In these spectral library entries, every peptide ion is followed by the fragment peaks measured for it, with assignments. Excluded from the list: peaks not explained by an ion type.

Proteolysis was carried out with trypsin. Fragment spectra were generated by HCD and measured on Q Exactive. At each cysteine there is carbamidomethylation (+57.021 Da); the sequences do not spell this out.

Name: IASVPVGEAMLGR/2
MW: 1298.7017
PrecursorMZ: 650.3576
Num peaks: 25
157.133 72 a2+
159.113 58 internal SV-CO
169.133 57 internal VP-CO
185.128 180 b2+
187.108 11 internal SV
197.128 38 internal VP
232.139 11 y2+
254.149 359 b3-H2O+
272.160 204 b3+
343.233 81 a4+
353.218 145 b4-H2O+
371.228 18 b4+
383.192 12 internal PVGE
465.247 257 y9++
476.265 13 y4+
514.779 18 y10++
547.301 52 y5+
676.347 14 y6+
733.364 131 y7+
832.430 52 y8+
912.467 15 y9-NH3+
929.485 999 y9+
1028.554 23 y10+
1115.584 84 y11+
1186.622 22 y12+
ID confidence: 0.99

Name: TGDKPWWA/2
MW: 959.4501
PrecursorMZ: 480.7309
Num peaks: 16
70.066 578 imm. P
74.061 733 a1+
84.081 287 imm. K-NH3
88.040 98 imm. D
90.055 215 y1+
131.081 267 a2+
159.077 325 b2+
159.092 999 imm. W
276.134 165 y2+
470.220 78 internal PWW
559.263 113 y4+
657.334 56 a6+
667.326 68 b6-H2O+
685.330 437 b6+
687.362 64 y5+
859.415 88 y7+
ID confidence: 0.99

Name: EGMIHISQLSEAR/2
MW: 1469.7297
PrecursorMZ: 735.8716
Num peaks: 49
102.055 12 a1+
104.053 80 imm. M
110.071 229 imm. H
159.076 13 a2+
175.119 138 y1+
187.071 116 b2+
223.155 86 internal IH-CO
229.129 16 y2-NH3+
242.150 29 internal QL
246.156 269 y2+
251.150 146 internal IH
290.115 38 a3+
300.101 50 b3-H2O+
318.111 374 b3+
364.233 20 internal IHI
375.198 38 y3+
403.200 55 a4+
431.193 44 b4+
462.230 132 y4+
511.776 18 y9-H2O++
520.777 766 y9++
540.258 138 b10-NH3++
550.241 158 b5-H2O+
568.253 386 b5+
575.315 85 y5+
577.319 166 y10++
642.841 64 y11++
653.341 82 a6+
663.326 68 b6-H2O+
671.349 96 y12++
681.337 294 b6+
703.372 118 y6+
726.865 999 parent-H2O++
750.351 15 b7-H2O+
768.365 47 b7+
773.378 14 y7-NH3+
790.404 987 y7+
878.415 17 b8-H2O+
886.454 13 y8-NH3+
896.428 39 b8+
903.487 709 y8+
991.496 15 b9-H2O+
1009.508 47 b9+
1040.546 599 y9+
1078.534 14 b10-H2O+
1153.628 45 y10+
1207.576 43 b11-H2O+
1225.584 63 b11+
1296.620 12 b12+
ID confidence: 0.99

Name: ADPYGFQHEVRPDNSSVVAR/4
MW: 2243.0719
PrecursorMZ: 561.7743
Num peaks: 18
159.076 276 a2+
175.119 274 y1+
187.071 263 b2+
345.224 234 y3+
444.293 89 y4+
489.257 74 y13+++
515.259 820 y18++++
515.509 855 y18++++ iso1
599.969 586 y16+++
600.308 841 y16+++ iso1
654.325 999 y17+++
664.852 357 y12++
686.675 968 y18+++
732.398 191 y7+
797.408 195 y14++
870.934 80 y15++
899.455 451 y16++
980.986 217 y17++
ID confidence: 0.98

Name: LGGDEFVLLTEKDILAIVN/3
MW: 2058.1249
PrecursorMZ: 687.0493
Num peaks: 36
171.113 70 b2+
215.102 263 y2-NH3+
232.129 999 y2+
284.197 59 internal AIV
298.211 65 internal ILA
342.205 53 internal DIL
343.161 157 b4+
345.213 45 y3+
359.120 83 internal GGDE
413.239 72 internal DILA
444.207 55 a5+
454.191 64 b5-H2O+
470.298 64 internal KDIL
472.206 140 b5+
474.216 79 internal TEKD
591.275 62 a6+
601.260 70 b6-H2O+
619.271 165 b6+
690.345 122 a7+
709.363 392 b13++
718.339 493 b7+
756.901 50 b14-H2O++
757.401 75 b14-H2O++ iso1
765.905 271 b14++
803.425 83 a8+
822.452 59 b15++
831.423 466 b8+
848.961 60 b16-H2O++
849.460 76 b16-NH3++
857.965 90 b16++
944.508 256 b9+
1027.540 55 b10-H2O+
1045.555 63 b10+
1417.718 245 b13+
1530.802 129 b14+
1714.928 121 b16+
ID confidence: 0.98

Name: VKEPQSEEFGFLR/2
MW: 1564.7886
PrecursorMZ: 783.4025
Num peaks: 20
120.081 139 imm. F
175.119 242 y1+
211.144 58 b2-NH3+
228.170 360 b2+
288.202 67 y2+
339.202 119 b3-H2O+
340.185 76 b3-NH3+
357.213 579 b3+
454.268 214 b4+
492.295 69 y4+
605.297 466 y10++
639.364 117 y5+
733.863 141 y12++
734.365 158 y12++ iso1
768.403 110 y6+
774.398 141 parent-H2O++
897.446 87 y7+
984.477 192 y8+
1209.587 999 y10+
1338.632 316 y11+
ID confidence: 0.99